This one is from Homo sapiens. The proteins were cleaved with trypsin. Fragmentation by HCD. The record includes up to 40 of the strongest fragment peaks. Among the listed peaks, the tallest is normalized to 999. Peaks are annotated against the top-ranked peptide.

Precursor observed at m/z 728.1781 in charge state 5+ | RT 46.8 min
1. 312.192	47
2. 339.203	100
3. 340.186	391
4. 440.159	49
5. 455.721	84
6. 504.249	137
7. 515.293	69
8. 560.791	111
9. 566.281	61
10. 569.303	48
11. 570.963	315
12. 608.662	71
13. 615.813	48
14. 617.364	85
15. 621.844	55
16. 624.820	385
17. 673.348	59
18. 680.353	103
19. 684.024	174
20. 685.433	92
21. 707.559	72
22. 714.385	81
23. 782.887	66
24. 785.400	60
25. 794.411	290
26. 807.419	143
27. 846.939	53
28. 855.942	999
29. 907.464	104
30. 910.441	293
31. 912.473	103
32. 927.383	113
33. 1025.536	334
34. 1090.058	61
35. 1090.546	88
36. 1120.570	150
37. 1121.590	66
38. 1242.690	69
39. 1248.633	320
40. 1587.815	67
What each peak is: 617.364: y6, 1242.690: y12, 621.844: y12^2+, 714.385: y14^2+ +GQ, 807.419: y16^2+ +GE, 855.942: y17^2+ +P, 570.963: y17^3+, 912.473: y18^2+ +L, 608.662: y18^3+, 1025.536: y20^2+ +PE, 684.024: y20^3+, 1090.058: y21^2+ +E, 680.353: b6, 910.441: b8 +TE, 455.721: b8^2+, 504.249: b9^2+ +P, 1120.570: b10 +I, 560.791: b10^2+, 1248.633: b11 +Q, 624.820: b11^2+, 673.348: b12^2+ +P, 1587.815: b14 +LE, 794.411: b14^2+, 907.464: b16^2+ +PE, 846.939: y17-H2O^2+, 615.813: b11-H2O^2+, 785.400: b14-H2O^2+, 339.203: internal PIQ, 340.186: internal EPI, 566.281: internal PLEPE
Best match: ERGHTVTEPIQPLEPELPGEGQPEARATPGSTKK (fairly confident)
Modifications: none; Calculated monoisotopic mass: 3635.8544 Da; Bonds covered: 14 of 33; Observed mass: 3635.854 Da